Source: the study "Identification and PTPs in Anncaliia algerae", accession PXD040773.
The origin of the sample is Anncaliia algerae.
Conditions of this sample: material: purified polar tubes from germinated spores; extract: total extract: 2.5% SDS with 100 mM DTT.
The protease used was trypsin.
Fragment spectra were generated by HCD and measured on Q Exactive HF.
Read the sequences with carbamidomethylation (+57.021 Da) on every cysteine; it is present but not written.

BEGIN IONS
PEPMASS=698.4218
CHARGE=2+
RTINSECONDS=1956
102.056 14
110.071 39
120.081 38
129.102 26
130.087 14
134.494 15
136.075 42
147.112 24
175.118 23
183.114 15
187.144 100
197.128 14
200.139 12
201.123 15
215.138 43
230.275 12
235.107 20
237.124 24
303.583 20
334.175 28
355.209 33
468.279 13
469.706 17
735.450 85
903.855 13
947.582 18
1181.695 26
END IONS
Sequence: TISFVLPGIIHAK
Certainty: probable
Close rivals: none close
PTMs: none
Elemental formula: C67H110N16O16
Monoisotopic mass: 1394.8286 Da
Intensity explained: 70%
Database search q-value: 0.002
Protein match: RNA helicase (H312_01872, A0A059F0M0)
Position in protein: 148-160
Species: Anncaliia algerae
Precursor neutral mass: 1394.829 Da
Order not shown by the fragments: T1-I2, S3-L6, P7-I10, H11-A12
Explained peaks:
mz,ion
110.071,imm H
120.081,imm F
129.102,y1-H2O
130.087,y1-NH3
147.112,y1
187.144,a2
197.128,b2-H2O
200.139,y2-H2O
201.123,y2-NH3
215.138,b2
235.107,internal-SF
334.175,internal-SFV
355.209,y3
735.450,y7
1181.695,y11